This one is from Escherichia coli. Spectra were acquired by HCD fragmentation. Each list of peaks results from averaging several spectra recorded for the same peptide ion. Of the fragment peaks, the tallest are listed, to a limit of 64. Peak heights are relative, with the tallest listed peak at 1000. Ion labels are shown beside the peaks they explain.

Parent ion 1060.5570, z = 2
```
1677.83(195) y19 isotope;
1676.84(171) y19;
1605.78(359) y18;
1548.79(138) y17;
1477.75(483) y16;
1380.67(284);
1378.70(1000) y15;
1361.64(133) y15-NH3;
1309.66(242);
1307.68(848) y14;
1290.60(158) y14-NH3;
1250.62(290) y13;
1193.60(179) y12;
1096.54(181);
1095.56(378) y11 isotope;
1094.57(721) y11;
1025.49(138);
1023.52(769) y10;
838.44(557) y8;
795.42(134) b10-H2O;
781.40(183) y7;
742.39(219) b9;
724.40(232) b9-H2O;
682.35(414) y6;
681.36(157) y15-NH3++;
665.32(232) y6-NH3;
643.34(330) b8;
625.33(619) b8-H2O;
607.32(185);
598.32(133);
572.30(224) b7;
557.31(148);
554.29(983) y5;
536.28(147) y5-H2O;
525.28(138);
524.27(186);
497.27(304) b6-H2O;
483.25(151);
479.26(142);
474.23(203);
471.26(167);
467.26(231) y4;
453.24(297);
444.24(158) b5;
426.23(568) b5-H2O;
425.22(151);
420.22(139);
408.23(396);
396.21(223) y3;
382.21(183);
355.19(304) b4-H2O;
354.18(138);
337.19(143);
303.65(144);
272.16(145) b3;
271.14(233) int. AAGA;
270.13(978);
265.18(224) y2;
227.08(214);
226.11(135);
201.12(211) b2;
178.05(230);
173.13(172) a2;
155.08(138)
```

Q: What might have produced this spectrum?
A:
1) SLATAAGAVAGGVAGQGVQSAMNK(+4)	confident, 99%

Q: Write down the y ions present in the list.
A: y2, y3, y4, y5, y6, y7, y8, y10, y11, y12, y13, y14, y15, y16, y17, y18 and y19.

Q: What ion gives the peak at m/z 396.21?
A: It is y3 at m/z 396.21: the last 3 residues (MNK), charge 1+.

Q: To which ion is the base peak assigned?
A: The annotation at m/z 1378.70 is y15, which stands for the last 15 residues (AGGVAGQGVQSAMNK), charge 1+.